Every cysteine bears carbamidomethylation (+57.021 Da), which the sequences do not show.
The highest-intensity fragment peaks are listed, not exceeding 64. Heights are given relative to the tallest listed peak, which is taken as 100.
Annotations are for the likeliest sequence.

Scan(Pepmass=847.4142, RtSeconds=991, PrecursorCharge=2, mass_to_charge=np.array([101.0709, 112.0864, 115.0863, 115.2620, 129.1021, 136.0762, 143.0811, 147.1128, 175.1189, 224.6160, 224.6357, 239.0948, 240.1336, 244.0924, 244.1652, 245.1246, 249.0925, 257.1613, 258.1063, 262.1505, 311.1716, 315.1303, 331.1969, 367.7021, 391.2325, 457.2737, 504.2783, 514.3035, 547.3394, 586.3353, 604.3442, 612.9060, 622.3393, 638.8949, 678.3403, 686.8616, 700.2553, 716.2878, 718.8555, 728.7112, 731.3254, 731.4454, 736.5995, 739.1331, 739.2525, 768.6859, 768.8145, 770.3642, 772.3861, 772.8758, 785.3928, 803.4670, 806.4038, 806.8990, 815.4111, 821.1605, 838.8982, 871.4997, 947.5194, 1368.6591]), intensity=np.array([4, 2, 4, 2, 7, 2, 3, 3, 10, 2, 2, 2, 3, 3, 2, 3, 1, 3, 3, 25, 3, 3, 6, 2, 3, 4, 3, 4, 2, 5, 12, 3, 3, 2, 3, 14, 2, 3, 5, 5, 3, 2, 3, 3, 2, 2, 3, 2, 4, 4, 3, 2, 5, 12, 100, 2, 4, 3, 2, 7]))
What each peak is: y1+ at 175.1189; y2+ at 262.1505; y4+ at 504.2783; y6+ at 731.4454; y12++ at 718.8555; b2+ at 143.0811; b3+ at 258.1063; y2-NH3+ at 245.1246; y8-CH4SO+ at 871.4997; y12-CH4SO++ at 686.8616; a2+ at 115.0863; precursor-CH4SO++ at 815.4111; precursor-NH3++ at 838.8982; immonium R-NH3 at 112.0864
ID: AADESERGM(+15.99)KVIESR
Probability: 0.90
Elemental formula: C67H116N22O27S
Error: +2.2 ppm
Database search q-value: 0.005
Taxon: Mus musculus
Stretches of unproven order: E4-M9, K10-V11, I12-E13

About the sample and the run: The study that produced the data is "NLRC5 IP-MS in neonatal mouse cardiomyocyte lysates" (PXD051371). Organism: Mus musculus. Digestion of the proteins employed trypsin. Acquisition details: instrument Q Exactive HF, fragmentation HCD.